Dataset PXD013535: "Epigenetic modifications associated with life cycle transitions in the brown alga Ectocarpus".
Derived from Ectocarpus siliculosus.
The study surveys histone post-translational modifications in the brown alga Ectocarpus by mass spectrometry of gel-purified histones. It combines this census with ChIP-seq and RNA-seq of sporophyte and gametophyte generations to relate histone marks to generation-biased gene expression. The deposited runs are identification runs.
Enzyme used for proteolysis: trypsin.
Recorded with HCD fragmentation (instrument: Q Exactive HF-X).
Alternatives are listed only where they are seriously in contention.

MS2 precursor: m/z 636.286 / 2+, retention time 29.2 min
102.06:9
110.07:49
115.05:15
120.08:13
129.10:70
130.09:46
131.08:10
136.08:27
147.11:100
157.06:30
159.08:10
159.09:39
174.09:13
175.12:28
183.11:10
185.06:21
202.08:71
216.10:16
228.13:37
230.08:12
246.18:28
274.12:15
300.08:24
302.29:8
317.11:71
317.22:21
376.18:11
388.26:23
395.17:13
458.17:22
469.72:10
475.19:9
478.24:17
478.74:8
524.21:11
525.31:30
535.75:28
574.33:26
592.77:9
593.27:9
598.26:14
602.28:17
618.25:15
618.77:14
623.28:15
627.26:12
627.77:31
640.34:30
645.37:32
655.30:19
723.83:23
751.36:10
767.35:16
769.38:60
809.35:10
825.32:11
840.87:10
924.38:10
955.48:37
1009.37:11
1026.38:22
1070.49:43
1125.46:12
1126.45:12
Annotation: 147.11 (y1) | 202.08 (b2) | 317.11 (b3) | 129.10 (y1-H2O) | 769.38 (y7) | 110.07 (immonium H) | 130.09 (y1-NH3) | 1070.49 (y9) | 159.09 (immonium W) | 627.77 (prec-NH3^2) | 640.34 (y6) | 525.31 (y5) | 535.75 (y9^2) | 246.18 (y2) | 300.08 (b3-NH3) | 388.26 (y4) | 1026.38 (b9) | 185.06 (b2-NH3) | 317.22 (y3) | 478.24 (y8^2) | 174.09 (a2) | 395.17 (int DHAA) | 230.08 (int ND) | 1126.45 (b10 13C) | 1125.46 (b10) | 1009.37 (b9-NH3) | 469.72 (y8-NH3^2) | 593.27 (y10^2 13C) | 102.06 (immonium E) | 592.77 (y10^2)
Putative peptide: SNDWEDHAAVK (99%)
Mods: none
Formula: C54H78N16O20
Calculated mass: 1270.5578 Da
Cleavages seen: 10 of 10
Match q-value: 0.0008
Protein match: Heat shock protein 90 (HSP2, D7FJU9)
Residues: 298-308
Species: Ectocarpus siliculosus
Stretches of unproven order: none